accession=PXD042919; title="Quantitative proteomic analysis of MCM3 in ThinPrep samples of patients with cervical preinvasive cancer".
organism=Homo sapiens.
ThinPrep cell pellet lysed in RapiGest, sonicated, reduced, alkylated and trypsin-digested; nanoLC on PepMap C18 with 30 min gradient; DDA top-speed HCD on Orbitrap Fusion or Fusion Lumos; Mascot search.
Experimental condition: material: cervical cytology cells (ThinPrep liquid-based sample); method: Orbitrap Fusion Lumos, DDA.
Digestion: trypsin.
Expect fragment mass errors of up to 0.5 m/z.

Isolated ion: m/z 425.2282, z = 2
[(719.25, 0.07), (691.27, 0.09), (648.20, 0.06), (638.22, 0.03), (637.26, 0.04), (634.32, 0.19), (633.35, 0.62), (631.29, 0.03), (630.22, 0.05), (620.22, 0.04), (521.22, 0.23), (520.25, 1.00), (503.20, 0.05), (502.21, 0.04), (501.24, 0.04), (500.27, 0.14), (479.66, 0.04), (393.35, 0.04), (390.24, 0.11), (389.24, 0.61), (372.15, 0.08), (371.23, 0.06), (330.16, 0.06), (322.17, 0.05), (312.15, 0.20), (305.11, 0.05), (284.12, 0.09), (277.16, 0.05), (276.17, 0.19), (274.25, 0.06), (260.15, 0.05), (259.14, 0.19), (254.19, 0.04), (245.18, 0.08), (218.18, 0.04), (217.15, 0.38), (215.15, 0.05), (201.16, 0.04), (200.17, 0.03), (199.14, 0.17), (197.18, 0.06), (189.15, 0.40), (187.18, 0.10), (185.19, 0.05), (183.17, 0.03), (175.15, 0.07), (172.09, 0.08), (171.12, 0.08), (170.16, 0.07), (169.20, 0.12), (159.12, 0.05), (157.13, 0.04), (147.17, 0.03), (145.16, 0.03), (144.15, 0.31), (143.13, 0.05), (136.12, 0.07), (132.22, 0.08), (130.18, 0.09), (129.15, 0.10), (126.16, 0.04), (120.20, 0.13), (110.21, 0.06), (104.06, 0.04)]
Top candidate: DTLMISR(me)
Chance of being right: 0.90
Next best: nothing close
Elemental formula: C35H64N10O12S
Matched intensity: 60%
Cleavages seen: 5 of 6
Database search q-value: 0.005
Residues whose order the peaks leave open: D1-T2
Peak annotations: imm. M = 104.06, y1-H2O+ = 171.12, y1-NH3+ = 172.09, y1+ = 189.15, b2-H2O+ = 199.14, b2+ = 217.15, y2-NH3+ = 259.14, y2+ = 276.17, b3-H2O+ = 312.15, b3+ = 330.16, y3-H2O+ = 371.23, y3+ = 389.24, y3+ 13C = 390.24, y4+ = 520.25, y4+ 13C = 521.22, y5+ = 633.35, y5+ 13C = 634.32